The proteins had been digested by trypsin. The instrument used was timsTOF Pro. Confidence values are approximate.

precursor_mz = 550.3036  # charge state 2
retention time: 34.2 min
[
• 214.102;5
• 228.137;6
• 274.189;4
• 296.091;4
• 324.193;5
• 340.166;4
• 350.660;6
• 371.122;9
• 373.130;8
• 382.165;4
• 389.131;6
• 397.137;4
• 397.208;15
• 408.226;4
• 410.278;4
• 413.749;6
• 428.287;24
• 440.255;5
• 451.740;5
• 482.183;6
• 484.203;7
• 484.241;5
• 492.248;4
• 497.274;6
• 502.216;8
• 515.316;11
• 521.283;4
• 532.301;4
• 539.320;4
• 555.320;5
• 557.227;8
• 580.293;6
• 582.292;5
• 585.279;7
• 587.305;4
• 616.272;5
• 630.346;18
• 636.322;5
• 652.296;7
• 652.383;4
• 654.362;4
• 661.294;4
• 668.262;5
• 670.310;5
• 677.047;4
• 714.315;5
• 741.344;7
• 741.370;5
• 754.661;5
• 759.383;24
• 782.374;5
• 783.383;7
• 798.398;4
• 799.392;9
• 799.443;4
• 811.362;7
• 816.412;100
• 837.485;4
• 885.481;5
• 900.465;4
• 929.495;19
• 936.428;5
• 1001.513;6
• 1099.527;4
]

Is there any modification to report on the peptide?
No, nothing to report.

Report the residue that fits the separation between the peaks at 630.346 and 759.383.
The separation is 129.037, consistent with glutamate (E) at residue mass 129.043.

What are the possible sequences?
VALGEDSPAIK
Est. probability: 99%

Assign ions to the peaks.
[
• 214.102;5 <unassigned>
• 228.137;6 <unassigned>
• 274.189;4 <unassigned>
• 296.091;4 <unassigned>
• 324.193;5 <unassigned>
• 340.166;4 <unassigned>
• 350.660;6 <unassigned>
• 371.122;9 <unassigned>
• 373.130;8 <unassigned>
• 382.165;4 <unassigned>
• 389.131;6 <int. GEDS>
• 397.137;4 <unassigned>
• 397.208;15 <unassigned>
• 408.226;4 <unassigned>
• 410.278;4 <y4-H2O>
• 413.749;6 <unassigned>
• 428.287;24 <y4>
• 440.255;5 <unassigned>
• 451.740;5 <unassigned>
• 482.183;6 <unassigned>
• 484.203;7 <unassigned>
• 484.241;5 <unassigned>
• 492.248;4 <unassigned>
• 497.274;6 <unassigned>
• 502.216;8 <unassigned>
• 515.316;11 <y5>
• 521.283;4 <unassigned>
• 532.301;4 <unassigned>
• 539.320;4 <unassigned>
• 555.320;5 <unassigned>
• 557.227;8 <unassigned>
• 580.293;6 <unassigned>
• 582.292;5 <unassigned>
• 585.279;7 <b6>
• 587.305;4 <unassigned>
• 616.272;5 <unassigned>
• 630.346;18 <y6>
• 636.322;5 <unassigned>
• 652.296;7 <unassigned>
• 652.383;4 <unassigned>
• 654.362;4 <unassigned>
• 661.294;4 <unassigned>
• 668.262;5 <unassigned>
• 670.310;5 <unassigned>
• 677.047;4 <unassigned>
• 714.315;5 <unassigned>
• 741.344;7 <unassigned>
• 741.370;5 <y7-H2O>
• 754.661;5 <unassigned>
• 759.383;24 <y7>
• 782.374;5 <unassigned>
• 783.383;7 <unassigned>
• 798.398;4 <y8-H2O>
• 799.392;9 <y8-NH3>
• 799.443;4 <unassigned>
• 811.362;7 <unassigned>
• 816.412;100 <y8>
• 837.485;4 <unassigned>
• 885.481;5 <unassigned>
• 900.465;4 <unassigned>
• 929.495;19 <y9>
• 936.428;5 <unassigned>
• 1001.513;6 <unassigned>
• 1099.527;4 <unassigned>
]

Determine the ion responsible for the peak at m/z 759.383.
m/z 759.383 = y7; the last 7 residues (EDSPAIK), charge 1+.